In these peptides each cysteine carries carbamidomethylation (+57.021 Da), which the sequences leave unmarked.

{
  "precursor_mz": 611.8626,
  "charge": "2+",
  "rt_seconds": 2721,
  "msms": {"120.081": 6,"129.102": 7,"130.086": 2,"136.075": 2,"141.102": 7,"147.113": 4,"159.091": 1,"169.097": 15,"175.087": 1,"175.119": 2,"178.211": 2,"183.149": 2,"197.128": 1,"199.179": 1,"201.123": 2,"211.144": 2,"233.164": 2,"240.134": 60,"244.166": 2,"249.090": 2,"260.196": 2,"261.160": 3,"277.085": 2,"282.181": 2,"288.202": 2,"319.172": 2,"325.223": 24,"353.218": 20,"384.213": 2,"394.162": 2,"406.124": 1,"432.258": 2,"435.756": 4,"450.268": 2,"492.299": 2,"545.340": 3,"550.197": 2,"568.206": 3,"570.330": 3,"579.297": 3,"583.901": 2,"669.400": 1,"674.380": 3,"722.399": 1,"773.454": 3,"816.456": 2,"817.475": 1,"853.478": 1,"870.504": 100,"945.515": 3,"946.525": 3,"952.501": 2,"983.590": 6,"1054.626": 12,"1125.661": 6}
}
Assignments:
a(2) 141.102
b(2) 169.097
y(1) 175.119
internal-LP-CO 183.149
internal-PV 197.128
internal-LP 211.144
b(3) 240.134
internal-ALP 282.181
y(3) 319.172
a(4) 325.223
b(4) 353.218
y(4) 432.258
y(8)²⁺ 435.756
b(5) 450.268
y(9)²⁺ 492.299
y(5) 545.340
y(6) 674.380
y(7) 773.454
y(8)-NH3 853.478
y(8) 870.504
y(9) 983.590
y(10) 1054.626
y(11) 1125.661
Shortlist: {"PAALPVELLGSR": "99%"}
Mods: none | Theoretical neutral mass: 1221.7081 Da | Share of listed intensity explained: 79% | Bonds covered: 10 of 11 | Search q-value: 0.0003 | Neutral mass: 1221.711 Da | Order not fixed by the main ion series: G10-S11

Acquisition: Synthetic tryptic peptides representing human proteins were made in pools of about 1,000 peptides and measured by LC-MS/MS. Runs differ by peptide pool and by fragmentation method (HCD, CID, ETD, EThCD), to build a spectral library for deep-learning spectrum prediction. Sample conditions: run type: standard; material: synthetic tryptic peptide pool. Measured on Orbitrap Fusion ETD (HCD). The sample consists of synthetic peptides.